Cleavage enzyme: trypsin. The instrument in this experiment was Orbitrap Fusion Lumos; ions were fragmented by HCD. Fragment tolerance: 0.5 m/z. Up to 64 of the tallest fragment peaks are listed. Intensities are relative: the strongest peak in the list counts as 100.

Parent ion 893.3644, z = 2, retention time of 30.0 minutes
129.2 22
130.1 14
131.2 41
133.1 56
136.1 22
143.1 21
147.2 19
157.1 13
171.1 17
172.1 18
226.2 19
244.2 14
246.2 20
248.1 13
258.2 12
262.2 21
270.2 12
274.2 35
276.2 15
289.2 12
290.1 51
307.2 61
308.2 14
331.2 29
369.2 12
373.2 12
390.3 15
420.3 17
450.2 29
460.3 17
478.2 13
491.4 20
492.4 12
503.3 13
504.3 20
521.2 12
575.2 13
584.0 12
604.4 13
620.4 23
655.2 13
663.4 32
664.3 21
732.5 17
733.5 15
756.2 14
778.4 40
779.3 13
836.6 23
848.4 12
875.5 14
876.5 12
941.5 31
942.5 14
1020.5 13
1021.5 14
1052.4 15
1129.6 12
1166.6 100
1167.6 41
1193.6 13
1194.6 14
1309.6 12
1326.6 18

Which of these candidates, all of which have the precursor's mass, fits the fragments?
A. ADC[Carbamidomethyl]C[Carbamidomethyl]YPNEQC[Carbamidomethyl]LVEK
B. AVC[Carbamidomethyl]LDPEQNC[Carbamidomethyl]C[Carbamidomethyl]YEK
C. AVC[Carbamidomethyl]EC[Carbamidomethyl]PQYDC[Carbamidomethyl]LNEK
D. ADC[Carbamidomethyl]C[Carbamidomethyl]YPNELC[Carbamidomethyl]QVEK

Choice C, AVC[Carbamidomethyl]EC[Carbamidomethyl]PQYDC[Carbamidomethyl]LNEK. The number of matched b and y ions is 2 for A, 4 for B, 14 for C and 4 for D.

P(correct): 99%
Fragment annotation: 147.2 is y(1); 276.2 is y(2); 390.3 is y(3); 503.3 is y(4); 663.4 is y(5); 778.4 is y(6); 941.5 is y(7); 1166.6 is y(9); 584.0 is y(9)^2+; 1326.6 is y(10); 171.1 is b(2); 331.2 is b(3); 460.3 is b(4); 620.4 is b(5); 129.2 is y(1)-H2O; 258.2 is y(2)-H2O; 373.2 is y(3)-NH3; 1309.6 is y(10)-NH3; 143.1 is a(2); 136.1 is immonium Y; 779.3 is y(6) iso1; 942.5 is y(7) iso1; 1167.6 is y(9) iso1